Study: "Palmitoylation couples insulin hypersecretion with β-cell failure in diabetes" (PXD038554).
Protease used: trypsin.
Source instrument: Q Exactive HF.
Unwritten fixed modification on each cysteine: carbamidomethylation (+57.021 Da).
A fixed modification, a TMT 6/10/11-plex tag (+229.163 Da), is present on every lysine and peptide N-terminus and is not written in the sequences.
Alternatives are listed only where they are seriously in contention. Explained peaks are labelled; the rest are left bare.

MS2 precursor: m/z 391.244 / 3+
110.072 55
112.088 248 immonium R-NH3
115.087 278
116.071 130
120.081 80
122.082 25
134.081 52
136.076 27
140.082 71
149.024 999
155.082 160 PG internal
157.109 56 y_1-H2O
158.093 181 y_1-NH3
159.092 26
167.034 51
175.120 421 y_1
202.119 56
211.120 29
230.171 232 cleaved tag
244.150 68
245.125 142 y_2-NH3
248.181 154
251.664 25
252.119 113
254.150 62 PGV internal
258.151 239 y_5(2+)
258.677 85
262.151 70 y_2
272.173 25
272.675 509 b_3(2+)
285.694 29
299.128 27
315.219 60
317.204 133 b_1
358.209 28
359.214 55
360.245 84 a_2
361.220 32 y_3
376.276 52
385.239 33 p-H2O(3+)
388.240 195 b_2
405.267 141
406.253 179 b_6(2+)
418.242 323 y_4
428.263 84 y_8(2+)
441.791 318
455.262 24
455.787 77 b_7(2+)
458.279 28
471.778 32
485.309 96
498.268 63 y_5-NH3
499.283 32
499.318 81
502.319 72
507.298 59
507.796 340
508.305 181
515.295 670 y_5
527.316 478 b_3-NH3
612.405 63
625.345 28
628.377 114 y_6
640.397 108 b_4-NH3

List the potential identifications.
SARLPGVSR
Confidence in the match: very high, 99%
Alternatives: none

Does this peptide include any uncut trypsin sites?
1 altogether: after R3.